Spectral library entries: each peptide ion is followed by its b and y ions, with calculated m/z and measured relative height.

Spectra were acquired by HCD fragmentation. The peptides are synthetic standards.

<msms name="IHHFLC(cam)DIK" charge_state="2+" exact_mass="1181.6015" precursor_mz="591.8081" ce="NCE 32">
<mz>932.4658 251.1503 535.2545 535.2660 795.4069 260.1969 147.1128 923.4193 388.2092 648.3385 466.7366 462.2133 375.2238</mz>
<intensity>100 82 59 59 48 47 45 29 28 27 26 11 3</intensity>
<ion>"y7" "b2" "y4" "y8²⁺" "y6" "y2" "y1" "b7" "b3" "y5" "y7²⁺" "b7²⁺" "y3"</ion>
</msms>

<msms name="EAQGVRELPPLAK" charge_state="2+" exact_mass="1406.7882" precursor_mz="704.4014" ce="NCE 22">
<mz>883.4632 525.3395 639.8801 631.3486 1190.6528 218.1499 1261.6899 147.1128 595.8300 490.7616 638.4236 770.3792 539.2880 428.2867 604.3615 1079.6571</mz>
<intensity>100 82 54 44 42 41 39 34 24 21 15 14 13 10 10 10</intensity>
<ion>"b8" "y5" "y12²⁺" "b12²⁺" "b11" "y2" "b12" "y1" "b11²⁺" "b9²⁺" "y6" "b7" "b10²⁺" "y4" "y11²⁺" "y10"</ion>
</msms>

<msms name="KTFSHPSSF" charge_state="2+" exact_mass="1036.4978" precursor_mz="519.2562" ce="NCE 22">
<mz>437.2031 601.3093 909.4101 436.7167 808.3624 393.2007 253.1183 785.3940 166.0863 661.2940 574.2620 872.4261 230.1499 377.2183 698.3621 464.2504 340.1503 455.2087</mz>
<intensity>100 96 71 42 28 23 17 13 10 9 8 8 7 4 4 4 3 2</intensity>
<ion>"y4" "b5" "y8" "b8²⁺" "y7" "b7²⁺" "y2" "b7" "y1" "y6" "y5" "b8" "b2" "b3" "b6" "b4" "y3" "y8²⁺"</ion>
</msms>

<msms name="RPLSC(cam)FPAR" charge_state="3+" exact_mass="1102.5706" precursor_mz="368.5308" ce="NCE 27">
<mz>343.2088 614.3079 175.1190 490.2773 367.2452 454.2773 172.1080 254.1611 246.1561 650.3079 761.3763 245.6423 307.6576 737.3399</mz>
<intensity>100 38 25 17 13 13 12 10 9 4 2 2 1 1</intensity>
<ion>"y3" "b5" "y1" "y4" "b3" "b4" "y3²⁺" "b2" "y2" "y5" "b6" "y4²⁺" "b5²⁺" "y6"</ion>
</msms>

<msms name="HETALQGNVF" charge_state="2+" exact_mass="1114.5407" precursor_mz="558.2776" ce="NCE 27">
<mz>851.4006 475.7382 552.2776 166.0863 680.3362 340.6718 950.4690 737.3577 265.1547 439.1936 426.2039 369.1825 267.1088 276.6425 564.2776 368.1565 436.2191</mz>
<intensity>100 73 68 62 48 34 25 23 18 17 16 13 9 6 2 2 1</intensity>
<ion>"b8" "b9²⁺" "b5" "y1" "b6" "b6²⁺" "b9" "b7" "y2" "b4" "b8²⁺" "b7²⁺" "b2" "b5²⁺" "y5" "b3" "y4"</ion>
</msms>

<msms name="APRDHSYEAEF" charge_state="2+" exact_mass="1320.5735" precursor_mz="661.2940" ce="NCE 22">
<mz>578.7545 514.2332 478.7147 1027.4592 956.4221 827.3795 664.3162 166.0863 577.2841 1156.5018 295.1288 414.1934 366.1660 625.7755 882.3629 495.2086 440.2252</mz>
<intensity>100 34 15 12 9 7 4 4 3 3 3 2 2 2 2 2 2</intensity>
<ion>"b10²⁺" "b9²⁺" "b8²⁺" "b9" "b8" "b7" "b6" "y1" "b5" "b10" "y2" "b7²⁺" "y3" "y10²⁺" "y7" "y4" "b4"</ion>
</msms>

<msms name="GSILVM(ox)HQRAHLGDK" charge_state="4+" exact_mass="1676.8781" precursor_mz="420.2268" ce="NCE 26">
<mz>474.2541 436.5594 654.3355 604.8013 531.2836 511.9488 710.8775 147.1128 416.2206 145.0608 403.5366 462.7541 319.1612 432.2453 258.1448 354.5248 262.1397 569.3042</mz>
<intensity>100 37 37 36 32 23 15 12 9 8 6 6 5 4 3 3 1 1</intensity>
<ion>"y12³⁺" "y11³⁺" "y11²⁺" "y10²⁺" "y9²⁺" "y13³⁺" "y12²⁺" "y1" "b11³⁺" "b2" "y10³⁺" "y8²⁺" "y3" "y4" "b3" "y9³⁺" "y2" "y5"</ion>
</msms>

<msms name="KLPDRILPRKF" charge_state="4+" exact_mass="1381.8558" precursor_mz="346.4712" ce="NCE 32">
<mz>571.3456 547.3351 522.8193 381.2328 465.3058 166.0863 660.4191 773.5032 450.2823 545.3482 294.1812 305.6872 274.1712 310.5396</mz>
<intensity>100 37 26 26 15 6 4 4 4 3 3 2 2 1</intensity>
<ion>"y9²⁺" "y4" "y8²⁺" "y9³⁺" "y7²⁺" "y1" "y5" "y6" "y3" "b9²⁺" "y2" "b5²⁺" "y4²⁺" "y7³⁺"</ion>
</msms>